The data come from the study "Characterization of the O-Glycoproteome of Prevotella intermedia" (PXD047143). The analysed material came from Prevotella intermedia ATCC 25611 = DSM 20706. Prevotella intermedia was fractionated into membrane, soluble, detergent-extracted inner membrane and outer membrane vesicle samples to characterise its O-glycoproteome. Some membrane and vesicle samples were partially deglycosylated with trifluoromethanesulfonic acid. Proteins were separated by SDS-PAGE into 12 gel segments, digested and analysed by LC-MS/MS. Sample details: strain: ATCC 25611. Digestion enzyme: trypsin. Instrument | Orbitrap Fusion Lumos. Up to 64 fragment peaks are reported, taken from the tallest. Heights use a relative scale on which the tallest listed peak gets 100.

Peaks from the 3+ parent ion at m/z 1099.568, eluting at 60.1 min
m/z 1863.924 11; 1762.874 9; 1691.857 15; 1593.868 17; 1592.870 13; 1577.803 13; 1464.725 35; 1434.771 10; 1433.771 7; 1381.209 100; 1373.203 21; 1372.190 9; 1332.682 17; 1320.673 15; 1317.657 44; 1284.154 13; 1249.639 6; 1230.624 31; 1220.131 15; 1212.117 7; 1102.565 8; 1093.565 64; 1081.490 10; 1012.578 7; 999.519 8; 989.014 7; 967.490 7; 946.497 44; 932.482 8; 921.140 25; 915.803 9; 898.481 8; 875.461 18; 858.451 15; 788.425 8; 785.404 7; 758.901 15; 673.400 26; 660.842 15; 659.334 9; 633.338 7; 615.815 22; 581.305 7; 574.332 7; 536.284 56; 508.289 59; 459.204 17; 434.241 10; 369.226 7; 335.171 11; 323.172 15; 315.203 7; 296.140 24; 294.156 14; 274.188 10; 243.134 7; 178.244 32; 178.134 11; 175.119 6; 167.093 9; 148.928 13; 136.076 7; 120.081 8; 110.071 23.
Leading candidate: LEVGHPPGAPFFALTANLFSHFASDVTQVAR
P(correct): 99%
Mods: none
Share of listed intensity explained: 71%
Backbone bonds with an ion: 22 of 30
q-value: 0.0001
Precursor neutral mass: 3295.682 Da
What each peak is: y1 = 175.119; y5 = 574.332; y6 = 673.400; y7 = 788.425; y8 = 875.461; y9 = 946.497; y10 = 1093.565; y11 = 1230.624; y11(2+) = 615.815; y12 = 1317.657; y12(2+) = 659.334; y13 = 1464.725; y14 = 1577.803; y15 = 1691.857; y16 = 1762.874; y17 = 1863.924; y18(2+) = 989.014; y22(2+) = 1220.131; y24(2+) = 1284.154; y25(2+) = 1332.682; y26(2+) = 1381.209; b2 = 243.134; b5 = 536.284; b6 = 633.338; b9 = 858.451; b11 = 1102.565; b12 = 1249.639; b13 = 1320.673; b13(2+) = 660.842; b14 = 1433.771; b15-H2O(2+) = 758.901; a5 = 508.289; VGH internal = 294.156; PPGA internal = 323.172; imm H = 110.071; imm F = 120.081; b14 isotope = 1434.771